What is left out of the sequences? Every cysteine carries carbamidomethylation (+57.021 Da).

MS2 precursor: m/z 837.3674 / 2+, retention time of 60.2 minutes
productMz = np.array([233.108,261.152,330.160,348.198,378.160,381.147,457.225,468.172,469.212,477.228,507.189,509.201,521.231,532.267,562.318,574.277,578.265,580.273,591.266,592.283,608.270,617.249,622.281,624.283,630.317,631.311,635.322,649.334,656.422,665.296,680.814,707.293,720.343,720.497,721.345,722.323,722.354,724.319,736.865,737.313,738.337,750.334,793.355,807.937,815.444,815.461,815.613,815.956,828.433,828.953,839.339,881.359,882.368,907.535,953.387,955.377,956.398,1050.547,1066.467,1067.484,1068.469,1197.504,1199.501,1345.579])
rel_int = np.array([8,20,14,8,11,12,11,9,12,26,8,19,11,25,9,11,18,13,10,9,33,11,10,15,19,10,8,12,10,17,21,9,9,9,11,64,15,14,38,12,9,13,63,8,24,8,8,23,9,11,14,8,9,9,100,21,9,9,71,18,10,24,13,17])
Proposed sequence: VTEFMLCAGSWMGGK (near certain, 99%)
Modified residues: only the fixed ones; Elemental formula: C73H112N18O21S3; Cleavages seen: 10 of 14; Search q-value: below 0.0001; Precursor neutral mass: 1672.720 Da
Assigned peaks:
ion	m/z
y3	261.15
b3	330.16
int TEF	378.16
b4	477.23
int TEFM	509.20
y5	578.27
a5	580.27
b5	608.27
y6	665.30
b6	721.35
y7	722.32
y13++	737.31
y8	793.36
y9	953.39
y10	1066.47
y11	1197.50

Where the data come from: Recorded for this sample: organism: Macaca fascicularis; material: sperm. Proteins were subjected to digestion with trypsin. MS instrument: timsTOF Pro.